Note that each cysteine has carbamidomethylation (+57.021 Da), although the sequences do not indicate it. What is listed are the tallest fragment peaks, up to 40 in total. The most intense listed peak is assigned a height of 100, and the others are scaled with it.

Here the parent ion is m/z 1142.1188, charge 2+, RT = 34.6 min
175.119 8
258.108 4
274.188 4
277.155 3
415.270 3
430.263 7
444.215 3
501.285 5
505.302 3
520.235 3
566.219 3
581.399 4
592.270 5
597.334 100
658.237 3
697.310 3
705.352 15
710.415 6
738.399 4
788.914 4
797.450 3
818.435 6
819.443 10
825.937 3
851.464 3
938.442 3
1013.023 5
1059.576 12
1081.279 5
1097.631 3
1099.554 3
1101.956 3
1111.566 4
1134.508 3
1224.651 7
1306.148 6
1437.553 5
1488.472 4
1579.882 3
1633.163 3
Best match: [Carbamyl]-TVQGYLIQILADQSLPPEVR
Posterior probability: 90%
Other candidates: none
PTMs: carbamylation on the N-terminus; Monoisotopic mass: 2282.2270 Da; Cleavages seen: 10 of 19; Precursor neutral mass: 2282.223 Da; Stretches of unproven order: T1-Y5, Q8-I9, A11-Q13, P16-E18
Fragment assignments: 175.119: y1, 274.188: y2, 277.155: internal YL, 592.270: b5, 597.334: y5, 705.352: b6, 710.415: y6, 797.450: y7, 818.435: b7, 1059.576: b9, 1111.566: y10, 1224.651: y11

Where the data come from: Peptides were generated by digestion with trypsin. Fragmentation | CID.